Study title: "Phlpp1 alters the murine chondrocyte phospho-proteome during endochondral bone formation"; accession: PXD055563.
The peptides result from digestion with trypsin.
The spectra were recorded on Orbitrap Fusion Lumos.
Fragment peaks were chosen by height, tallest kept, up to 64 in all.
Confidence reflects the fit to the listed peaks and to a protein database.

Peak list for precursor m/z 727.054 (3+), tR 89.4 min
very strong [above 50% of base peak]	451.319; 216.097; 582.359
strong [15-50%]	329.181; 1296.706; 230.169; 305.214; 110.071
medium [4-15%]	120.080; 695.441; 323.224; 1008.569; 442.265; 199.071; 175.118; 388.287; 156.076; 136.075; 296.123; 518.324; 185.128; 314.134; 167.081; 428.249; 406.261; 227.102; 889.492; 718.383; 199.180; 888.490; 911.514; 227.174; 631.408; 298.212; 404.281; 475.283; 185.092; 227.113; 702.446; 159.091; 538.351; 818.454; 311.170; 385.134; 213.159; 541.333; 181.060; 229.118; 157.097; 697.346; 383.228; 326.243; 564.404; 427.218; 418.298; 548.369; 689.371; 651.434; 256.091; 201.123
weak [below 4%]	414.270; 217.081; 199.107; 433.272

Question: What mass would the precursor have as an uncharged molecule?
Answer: Using (m/z − 1.00728) × 3, the mass is 2178.140 Da.

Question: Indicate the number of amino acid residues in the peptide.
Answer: 17 residues in total.

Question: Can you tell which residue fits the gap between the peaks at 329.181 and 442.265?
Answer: Gap 113.084: leucine or isoleucine (L/I), residue mass 113.084.

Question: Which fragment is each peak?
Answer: y1 +K[TMTpro] (451.32) | y2 +M (582.36) | y3 +L (695.44) | y5 +SE (911.51) | y6 +P (1008.57) | b2 +SQ (216.10) | b3 +L (329.18) | b4 +I (442.27) | b5 +V (541.33) | y10-NH3^2+ (697.35) | b2-NH3 (199.07) | b3-H2O (311.17) | a4 (414.27) | int(PS-CO) (157.10) | int(PS-H2O) (167.08) | int(PS) (185.09) | int(EP-CO) (199.11) | int(LI-CO) (199.18) | int(VE-CO) (201.12) | int(IV) (213.16) | int(SE) (217.08) | int(EP) (227.10) | int(LI) (227.17) | int(VE) (229.12) | int(SEP-H2O) (296.12) | int(SEP) (314.13) | int(LIV) (326.24) | int(PSEL) (427.22) | intact tag (305.21)

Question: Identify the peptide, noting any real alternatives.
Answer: SQLIVVEEGSEPSELMK[TMTpro] (0.99)

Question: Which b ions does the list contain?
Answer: b2, b3, b4 and b5.

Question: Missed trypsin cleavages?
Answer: None.

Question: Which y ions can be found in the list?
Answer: y1, y2, y3, y5 and y6.

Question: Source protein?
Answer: Scinderin (Scin, Q60604), residues 206 to 222.